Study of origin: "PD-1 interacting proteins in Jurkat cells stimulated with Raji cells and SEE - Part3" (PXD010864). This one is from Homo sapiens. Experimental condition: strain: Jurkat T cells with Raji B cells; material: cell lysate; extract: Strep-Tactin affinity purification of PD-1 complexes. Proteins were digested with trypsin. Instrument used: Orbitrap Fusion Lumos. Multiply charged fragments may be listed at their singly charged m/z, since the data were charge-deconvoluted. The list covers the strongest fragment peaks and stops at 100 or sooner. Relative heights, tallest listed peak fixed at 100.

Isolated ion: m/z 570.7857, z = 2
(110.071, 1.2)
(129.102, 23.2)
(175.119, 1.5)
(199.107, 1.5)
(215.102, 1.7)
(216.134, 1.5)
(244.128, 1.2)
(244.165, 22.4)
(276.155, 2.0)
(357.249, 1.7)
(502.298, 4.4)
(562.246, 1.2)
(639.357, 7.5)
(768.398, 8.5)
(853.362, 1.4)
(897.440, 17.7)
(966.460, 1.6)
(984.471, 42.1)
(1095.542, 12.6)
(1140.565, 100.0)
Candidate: (+57.02)-VSEEHDVLR
Assignment confidence: likely, 75%
Neutral mass: 1139.557 Da
Annotated peaks: 110.071: imm(H); 129.102: a1; 175.119: y1; 215.102: internal DV; 216.134: a2; 244.128: b2; 502.298: y4; 639.357: y5; 768.398: y6; 853.362: b7; 897.440: y7; 966.460: b8; 984.471: y8; 1140.565: p